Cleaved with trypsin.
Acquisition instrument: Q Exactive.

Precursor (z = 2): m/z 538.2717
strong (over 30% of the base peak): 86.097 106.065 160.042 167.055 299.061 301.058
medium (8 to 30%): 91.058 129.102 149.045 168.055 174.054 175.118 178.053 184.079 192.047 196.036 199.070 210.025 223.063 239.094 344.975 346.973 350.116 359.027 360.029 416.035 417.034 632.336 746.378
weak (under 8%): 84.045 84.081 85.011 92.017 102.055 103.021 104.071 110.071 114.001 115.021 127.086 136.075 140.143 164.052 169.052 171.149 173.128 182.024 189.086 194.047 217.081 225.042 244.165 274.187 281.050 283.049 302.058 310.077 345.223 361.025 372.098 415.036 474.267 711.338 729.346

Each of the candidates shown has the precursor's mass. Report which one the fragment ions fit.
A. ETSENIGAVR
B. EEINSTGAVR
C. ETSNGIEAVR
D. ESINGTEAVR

ESINGTEAVR, candidate D. The b and y ion matches total 3 for A, 3 for B, 4 for C and 7 for D.

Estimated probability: 0.99
Matched peaks:
y1: 175.118
y2: 274.187
y3: 345.223
y4: 474.267
y6: 632.336
y7: 746.378
b2: 217.081
y7-NH3: 729.346
b2-H2O: 199.070
a1: 102.055
a2: 189.086
imm. E-H2O: 84.045
imm. L/I: 86.097